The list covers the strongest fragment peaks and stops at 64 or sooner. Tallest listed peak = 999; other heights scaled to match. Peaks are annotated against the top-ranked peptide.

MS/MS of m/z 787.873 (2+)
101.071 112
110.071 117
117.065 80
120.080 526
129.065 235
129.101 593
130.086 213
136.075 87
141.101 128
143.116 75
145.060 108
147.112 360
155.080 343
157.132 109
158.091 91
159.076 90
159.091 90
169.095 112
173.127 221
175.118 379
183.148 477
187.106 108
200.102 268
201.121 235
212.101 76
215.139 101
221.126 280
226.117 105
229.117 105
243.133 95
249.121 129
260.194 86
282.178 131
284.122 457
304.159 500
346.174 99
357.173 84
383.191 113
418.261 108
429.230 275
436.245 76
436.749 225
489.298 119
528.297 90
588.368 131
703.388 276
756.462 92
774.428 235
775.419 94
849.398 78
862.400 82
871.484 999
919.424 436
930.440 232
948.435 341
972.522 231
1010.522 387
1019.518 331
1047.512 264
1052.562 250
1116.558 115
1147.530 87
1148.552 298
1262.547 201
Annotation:
y1 +R: 175.118
y2 +E: 304.159
y7: 862.400
y8 +G: 919.424
y10 +DL: 1147.530
y11 +D: 1262.547
b2 +AG: 129.065
b3 +A: 200.102
y1-NH3: 158.091
a2: 101.071
Ranking:
1. AGALDDLGC(+57.02)VLADER | very high
PTMs: carbamidomethylation on C9 | Matched intensity: 18% | Protein match: Glycerol dehydrogenase (SCO6754, Q9X7U9) | Position in protein: 5-19 | Organism: Streptomyces coelicolor | Neutral mass: 1573.731 Da | Order not shown by the fragments: A1-G2, D6-L7, C9-D13

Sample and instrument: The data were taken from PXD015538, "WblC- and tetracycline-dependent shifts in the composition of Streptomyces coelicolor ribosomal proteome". Sample species: Streptomyces coelicolor A3(2). Cleavage enzyme: trypsin. The measurements used Q Exactive as the mass spectrometer and HCD for fragmentation.